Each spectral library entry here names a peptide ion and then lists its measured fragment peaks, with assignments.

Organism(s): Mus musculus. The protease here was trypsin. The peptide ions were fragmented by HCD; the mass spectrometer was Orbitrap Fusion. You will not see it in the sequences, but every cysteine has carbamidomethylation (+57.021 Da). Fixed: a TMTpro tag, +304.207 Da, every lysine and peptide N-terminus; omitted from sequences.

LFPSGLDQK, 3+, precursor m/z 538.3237
120.081 7 Imm-F
143.118 9 int. GL-CO
167.082 7
171.113 4 int. GL
173.498 10
194.648 5
224.103 10
230.170 5
244.093 4 int. DQ
281.188 7
281.680 8 y2-NH3 2+
300.670 5
305.215 16 tag ion
327.203 4
330.188 3
339.194 4 y3-NH3 2+
366.225 7
380.739 6
388.289 7
390.305 14 a1
394.736 4
417.297 5
418.300 62 b1
450.319 4
451.321 57 y1
470.226 7 int. PSGLD
561.365 4 y2-H2O
562.354 20 y2-NH3
564.366 6
565.369 100 b2
579.380 19 y2
589.366 6
676.397 4 y3-H2O
677.381 4 y3-NH3
694.408 26 y3
702.451 4
749.454 12 b4
788.466 8 b5-H2O
806.475 47 b5
864.513 3 y5
Match probability: 99%

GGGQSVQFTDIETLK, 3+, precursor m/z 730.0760
101.071 7 Imm-Q
110.071 10
120.081 21 Imm-F
156.077 12
173.492 11
173.502 56
201.124 7
230.171 9
231.113 9
235.119 12
253.131 11
305.216 9 tag ion
337.185 53
346.188 9
386.719 42
395.725 10
451.322 100 y1
459.752 7
474.202 8
476.281 11 b3
492.210 10 int. QFTD
533.289 11
564.333 14
564.406 38 y2
604.340 36 b4
665.454 39 y3
673.360 39 b5-H2O
677.419 10
691.372 57 b5
762.445 11 a6
772.431 21 b6-H2O
776.487 18 y4-H2O
790.441 62 b6
794.498 35 y4
907.586 6 y5
918.499 59 b7
1022.607 11 y6
1065.567 9 b8
1123.654 9 y7
1281.646 17 b10
Match probability: 99%

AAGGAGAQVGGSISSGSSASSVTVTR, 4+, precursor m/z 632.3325
101.071 17 Imm-Q
173.494 48
173.504 53
175.119 21 y1
201.123 9 int. SI
257.124 8 int. GAQ
269.161 8
276.167 10 y2
281.170 13
288.203 19
316.689 54
345.199 77
376.252 14 b1
380.718 43
435.742 10
447.289 11 b2
476.283 38 y4
476.912 8
494.284 11
561.333 54 b4
575.351 20 y5
604.373 10
662.384 28 y6
689.391 100 b6
749.415 70 y7
760.428 54 b7
820.451 35 y8
888.485 39 b8
907.482 32 y9
976.522 19
987.559 8 b9
994.516 19 y10
1051.538 24 y11
1101.596 10 b11
1102.581 27
1106.600 20
1108.600 29
1138.570 28 y12
1207.586 11 y13-H2O
1225.596 37 y13
Match probability: 99%

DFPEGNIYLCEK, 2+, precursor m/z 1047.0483
110.072 14
173.497 100
173.506 22
187.144 31
215.139 51
230.171 22
243.134 13
298.177 34
305.216 23 tag ion
316.187 25
344.182 21
406.264 15
420.243 74 b1
451.322 75 y1
477.231 15
477.271 15
539.317 13 a2
540.305 18
549.799 20
550.391 17
567.313 33 b2
580.365 14 y2
588.326 16
649.421 16
664.432 15
700.342 13
740.393 25 y3
790.385 20
793.403 18 b4
793.480 30
832.487 15
853.474 12 y4
964.472 38 b6
1007.614 13
1016.538 26 y5
1077.558 15 b7
1240.620 28 b8
1306.725 29
1465.638 14
1673.847 14 y11
Match probability: 99%

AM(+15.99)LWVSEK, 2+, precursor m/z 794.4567
110.072 11
173.499 95
230.171 16
233.182 7
305.217 17 tag ion
323.227 20
376.253 21 b1
388.290 8
451.322 33 y1
459.290 8 b2-CH4SO
522.360 12
572.373 12 b3-CH4SO
636.373 9 b3
667.397 33 y3
682.392 9
727.420 8
730.400 7
736.401 9
758.454 10 b4-CH4SO
761.966 11
762.461 100 precursor-CH4SO 2+
765.926 10
766.465 19 y4
822.451 10 b4
849.485 9
857.523 16 b5-CH4SO
921.520 7 b5
943.475 9
952.544 13 y5
962.576 7
1065.630 8 y6
1361.789 9
1362.779 16
1363.775 16
1367.803 7
1368.790 16
1425.795 9
1426.773 9
1427.779 10
1432.787 8
Match probability: 99%